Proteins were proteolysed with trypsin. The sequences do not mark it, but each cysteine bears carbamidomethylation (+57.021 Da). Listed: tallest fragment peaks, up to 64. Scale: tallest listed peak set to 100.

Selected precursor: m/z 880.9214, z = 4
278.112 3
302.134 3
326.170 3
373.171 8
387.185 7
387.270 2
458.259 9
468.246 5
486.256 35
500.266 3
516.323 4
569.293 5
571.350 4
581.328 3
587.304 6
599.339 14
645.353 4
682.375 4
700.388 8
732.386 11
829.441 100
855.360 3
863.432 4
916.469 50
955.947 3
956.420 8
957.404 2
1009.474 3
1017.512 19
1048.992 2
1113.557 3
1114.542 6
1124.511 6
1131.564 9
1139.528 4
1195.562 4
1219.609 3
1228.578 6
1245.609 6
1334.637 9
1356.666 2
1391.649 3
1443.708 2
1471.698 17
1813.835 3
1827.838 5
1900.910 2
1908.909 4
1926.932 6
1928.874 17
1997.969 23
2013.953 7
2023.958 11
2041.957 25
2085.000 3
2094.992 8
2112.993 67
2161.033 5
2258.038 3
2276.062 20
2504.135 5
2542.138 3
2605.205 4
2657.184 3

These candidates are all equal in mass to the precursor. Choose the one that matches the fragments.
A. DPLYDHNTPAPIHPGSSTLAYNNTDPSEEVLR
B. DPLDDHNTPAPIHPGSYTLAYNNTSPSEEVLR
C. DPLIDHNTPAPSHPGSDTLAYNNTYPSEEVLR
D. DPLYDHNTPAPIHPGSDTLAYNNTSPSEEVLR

Answer D: DPLYDHNTPAPIHPGSDTLAYNNTSPSEEVLR.

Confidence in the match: 0.99
Peaks accounted for: {"int(YN)": 278.11, "b3": 326.17, "int(TSPS)": 373.17, "y3": 387.27, "y9-18(2+)": 500.27, "y4": 516.32, "y5": 645.35, "y6": 732.39, "y7": 829.44, "b7": 855.36, "y8": 916.47, "b18-18(2+)": 955.95, "b8": 956.42, "y9": 1017.51, "y10-18": 1113.56, "y10-17": 1114.54, "b10": 1124.51, "y10": 1131.56, "b22(2+)": 1195.56, "y11-17": 1228.58, "y11": 1245.61, "b12": 1334.64, "y12-17": 1391.65, "a13": 1443.71, "b13": 1471.70, "b17": 1827.84, "b18": 1928.87, "b19-18": 2023.96, "b19": 2041.96, "a20": 2085.00, "b20-18": 2094.99, "b20": 2112.99, "b21-18": 2258.04, "b21": 2276.06, "b23": 2504.14, "b24": 2605.21}